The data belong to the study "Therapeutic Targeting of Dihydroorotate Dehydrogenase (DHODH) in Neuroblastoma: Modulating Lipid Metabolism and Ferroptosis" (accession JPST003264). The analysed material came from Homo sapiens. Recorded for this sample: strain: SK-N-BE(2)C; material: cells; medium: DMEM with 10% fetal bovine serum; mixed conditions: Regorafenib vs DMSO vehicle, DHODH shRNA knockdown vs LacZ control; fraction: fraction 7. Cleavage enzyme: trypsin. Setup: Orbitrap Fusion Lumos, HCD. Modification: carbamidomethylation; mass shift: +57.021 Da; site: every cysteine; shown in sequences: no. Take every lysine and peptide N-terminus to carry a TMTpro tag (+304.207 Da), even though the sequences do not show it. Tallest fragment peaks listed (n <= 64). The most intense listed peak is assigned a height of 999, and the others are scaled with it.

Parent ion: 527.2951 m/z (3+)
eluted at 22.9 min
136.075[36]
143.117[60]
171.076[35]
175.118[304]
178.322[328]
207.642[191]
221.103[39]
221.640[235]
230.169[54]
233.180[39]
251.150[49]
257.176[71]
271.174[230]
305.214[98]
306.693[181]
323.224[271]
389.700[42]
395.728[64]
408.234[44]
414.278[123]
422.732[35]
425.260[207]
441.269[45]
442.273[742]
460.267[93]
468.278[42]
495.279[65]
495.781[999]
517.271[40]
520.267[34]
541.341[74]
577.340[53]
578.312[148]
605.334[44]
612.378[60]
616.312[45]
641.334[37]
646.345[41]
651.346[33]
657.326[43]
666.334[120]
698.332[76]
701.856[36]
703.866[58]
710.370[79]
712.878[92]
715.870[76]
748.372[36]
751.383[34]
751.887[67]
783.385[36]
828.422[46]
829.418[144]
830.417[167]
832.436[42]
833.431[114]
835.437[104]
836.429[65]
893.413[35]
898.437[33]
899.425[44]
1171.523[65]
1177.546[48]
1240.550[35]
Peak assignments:
175.118 y(1) +R
425.260 y(3) +HL
641.334 y(5) +TD
389.700 y(6)^2+ +H
578.312 b(8)^2+
271.174 y(2)-NH3
408.234 y(3)-NH3
305.214 cleaved tag
Possible peptides:
- RQAAAHTDHLR, probability 90%
Modifications: only the fixed ones
Explained intensity: 16%
Bond coverage: 4 of 10
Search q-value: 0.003
Source protein: MICOS complex subunit MIC60 (IMMT, Q16891)
Location: 485-495
Protein's organism: Homo sapiens